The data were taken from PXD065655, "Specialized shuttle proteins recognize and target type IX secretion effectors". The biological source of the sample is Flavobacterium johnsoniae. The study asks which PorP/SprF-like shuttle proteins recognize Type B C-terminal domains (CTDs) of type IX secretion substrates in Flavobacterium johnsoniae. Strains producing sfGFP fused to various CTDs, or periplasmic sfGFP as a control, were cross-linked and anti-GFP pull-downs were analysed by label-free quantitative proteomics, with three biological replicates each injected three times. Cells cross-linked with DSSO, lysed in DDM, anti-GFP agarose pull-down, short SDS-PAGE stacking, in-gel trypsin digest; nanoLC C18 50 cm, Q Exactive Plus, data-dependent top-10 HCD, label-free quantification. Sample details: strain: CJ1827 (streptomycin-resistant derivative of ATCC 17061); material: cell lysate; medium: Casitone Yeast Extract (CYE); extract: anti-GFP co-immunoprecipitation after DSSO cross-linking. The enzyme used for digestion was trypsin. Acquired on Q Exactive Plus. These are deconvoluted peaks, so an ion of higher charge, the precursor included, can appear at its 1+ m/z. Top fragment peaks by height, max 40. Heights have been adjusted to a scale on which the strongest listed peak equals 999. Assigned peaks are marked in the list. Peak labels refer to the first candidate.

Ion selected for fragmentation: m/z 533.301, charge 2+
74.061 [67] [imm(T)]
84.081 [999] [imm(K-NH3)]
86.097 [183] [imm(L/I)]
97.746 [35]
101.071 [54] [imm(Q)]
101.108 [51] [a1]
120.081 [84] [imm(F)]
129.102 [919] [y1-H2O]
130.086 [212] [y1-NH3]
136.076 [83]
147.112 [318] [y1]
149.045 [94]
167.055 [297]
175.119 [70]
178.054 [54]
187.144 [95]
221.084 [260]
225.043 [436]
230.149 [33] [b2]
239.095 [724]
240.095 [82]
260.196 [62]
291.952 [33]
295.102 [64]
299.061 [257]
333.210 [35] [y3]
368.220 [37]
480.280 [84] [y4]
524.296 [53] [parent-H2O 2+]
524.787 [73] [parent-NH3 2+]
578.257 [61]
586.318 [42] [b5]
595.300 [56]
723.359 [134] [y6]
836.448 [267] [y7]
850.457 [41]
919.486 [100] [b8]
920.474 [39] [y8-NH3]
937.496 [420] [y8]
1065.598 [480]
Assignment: KTLQDFSVK (0.99)
Chemical formula: C48H80N12O15; Calculated mass: 1064.5866 Da; Share of listed intensity explained: 56%; Cleavages seen: 6 of 8; Source protein: Predicted pyrophosphatase or phosphodiesterase, AlkP superfamily (SAMN05444388_102662, A0A1M5JRF8); Residues: 371-379; Taxon: Flavobacterium johnsoniae; Residues whose order the peaks leave open: Q4-D5, S7-V8